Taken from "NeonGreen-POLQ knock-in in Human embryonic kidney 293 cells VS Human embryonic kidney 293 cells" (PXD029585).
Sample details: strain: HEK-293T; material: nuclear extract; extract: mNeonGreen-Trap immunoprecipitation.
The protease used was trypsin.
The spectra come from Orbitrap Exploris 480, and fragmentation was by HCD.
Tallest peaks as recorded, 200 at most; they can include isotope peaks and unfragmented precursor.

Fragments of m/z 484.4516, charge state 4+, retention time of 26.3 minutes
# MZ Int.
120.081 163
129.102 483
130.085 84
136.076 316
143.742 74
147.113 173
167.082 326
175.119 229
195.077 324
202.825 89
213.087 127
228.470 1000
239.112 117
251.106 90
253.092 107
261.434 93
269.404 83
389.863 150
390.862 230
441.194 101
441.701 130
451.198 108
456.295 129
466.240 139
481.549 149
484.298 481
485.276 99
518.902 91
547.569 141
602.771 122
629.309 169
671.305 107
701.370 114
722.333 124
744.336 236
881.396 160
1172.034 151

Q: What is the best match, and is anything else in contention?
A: EM(+15.99)SETHHWHDYQYR (99%)

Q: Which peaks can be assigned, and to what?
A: 136.076 Y immonium, 175.119 y1+, 213.087 b2-CH4SO+, 441.194 y6++, 466.240 y3+, 481.549 y10+++, 602.771 y8++, 629.309 y4+, 671.305 y9++, 744.336 y5+, 881.396 y6+

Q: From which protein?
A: Protein SERAC1 (SERAC1, Q96JX3), residues 154 to 167.

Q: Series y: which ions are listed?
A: y1, y3, y4, y5, y6, y8, y9 and y10.

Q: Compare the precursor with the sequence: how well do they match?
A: m/z calculated: 484.4523. Resulting error: -1.5 ppm.